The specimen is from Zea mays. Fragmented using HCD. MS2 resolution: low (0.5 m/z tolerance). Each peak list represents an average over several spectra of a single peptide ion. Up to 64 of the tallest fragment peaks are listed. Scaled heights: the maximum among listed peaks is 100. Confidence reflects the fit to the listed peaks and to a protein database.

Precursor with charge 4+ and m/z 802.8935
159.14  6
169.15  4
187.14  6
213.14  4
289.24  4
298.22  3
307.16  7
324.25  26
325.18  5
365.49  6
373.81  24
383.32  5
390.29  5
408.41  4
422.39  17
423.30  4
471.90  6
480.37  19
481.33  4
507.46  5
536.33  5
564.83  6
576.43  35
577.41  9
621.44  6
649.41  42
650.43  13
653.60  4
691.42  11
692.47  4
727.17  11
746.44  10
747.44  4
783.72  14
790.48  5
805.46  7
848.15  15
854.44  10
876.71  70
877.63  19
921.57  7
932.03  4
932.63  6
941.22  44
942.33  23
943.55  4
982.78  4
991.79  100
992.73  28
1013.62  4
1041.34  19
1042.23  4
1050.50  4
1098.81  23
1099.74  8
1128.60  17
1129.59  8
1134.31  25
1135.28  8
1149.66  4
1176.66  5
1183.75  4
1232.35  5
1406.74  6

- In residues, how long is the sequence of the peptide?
  A total of 28 residues.

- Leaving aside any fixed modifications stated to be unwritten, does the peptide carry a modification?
  No modifications to list.

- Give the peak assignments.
  y3 (289.24), b2 (324.25), b6^2 (373.81), y4 (390.29), b7^2 (422.39), b8^2 (471.90), b9^2 (507.46), b4 (536.33), b10^2 (564.83), y5 (576.43), y5 M+1 (577.41), a5 (621.44), b5 (649.41), b5 M+1 (650.43), y11^2 (653.60), y6 (691.42), y6 M+1 (692.47), b6 (746.44), b6 M+1 (747.44), y13^2 or y21-18^3 (783.72), y7 (790.48), y14^2 (848.15), y23^3 (854.44), y15^2 (876.71), y8 (921.57), y16-18^2 (932.03), y16^2 (941.22), y17^2 (991.79), b9 (1013.62), y18^2 (1041.34), y9 (1050.50), y19^2 (1098.81), b10 (1128.60), b10 M+1 (1129.59), y20^2 (1134.31), y10 (1149.66), y21^2 (1183.75), y22^2 (1232.35)

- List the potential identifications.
  WHPDIPPVADVTEGELFRVEMVDWTGGR - very high

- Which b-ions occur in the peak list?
  b2, b4, b5, b6, b7, b8, b9 and b10.